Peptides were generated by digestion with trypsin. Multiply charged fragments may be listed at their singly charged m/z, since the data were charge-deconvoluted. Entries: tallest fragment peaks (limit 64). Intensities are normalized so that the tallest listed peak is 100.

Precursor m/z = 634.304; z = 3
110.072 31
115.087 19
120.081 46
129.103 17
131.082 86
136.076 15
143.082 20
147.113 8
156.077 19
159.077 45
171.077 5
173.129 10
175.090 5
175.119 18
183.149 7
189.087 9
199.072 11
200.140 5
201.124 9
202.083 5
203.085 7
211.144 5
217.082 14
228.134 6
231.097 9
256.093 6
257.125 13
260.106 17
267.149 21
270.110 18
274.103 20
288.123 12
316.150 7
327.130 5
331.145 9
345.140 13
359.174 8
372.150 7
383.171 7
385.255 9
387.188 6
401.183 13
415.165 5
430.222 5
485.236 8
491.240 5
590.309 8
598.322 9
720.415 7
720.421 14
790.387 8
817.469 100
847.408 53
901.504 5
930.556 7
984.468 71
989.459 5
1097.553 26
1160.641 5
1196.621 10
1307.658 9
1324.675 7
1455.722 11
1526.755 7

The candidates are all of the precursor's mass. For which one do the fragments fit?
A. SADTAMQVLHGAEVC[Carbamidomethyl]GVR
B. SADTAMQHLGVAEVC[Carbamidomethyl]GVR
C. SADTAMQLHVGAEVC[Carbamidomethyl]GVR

Best fit: A
Tally of matched b and y ions: 13 for A, 10 for B and 11 for C.

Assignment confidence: very high
Interpreted peaks:
110.072,Imm-H
131.082,a2
159.077,b2
175.090,int AM-CO
175.119,y1
189.087,int DT-CO
199.072,int DT-H2O
200.140,int QV-CO
203.085,int AM
217.082,int DT
228.134,int QV
256.093,b3-H2O
260.106,int MQ
274.103,b3
331.145,int AMQ
359.174,int MQV
387.188,y7-NH3 2+
491.240,y4
590.309,y5
790.387,y7
847.408,y8
984.468,y9
1097.553,y10
1196.621,y11
1307.658,y12-NH3
1324.675,y12
1455.722,y13
1526.755,y14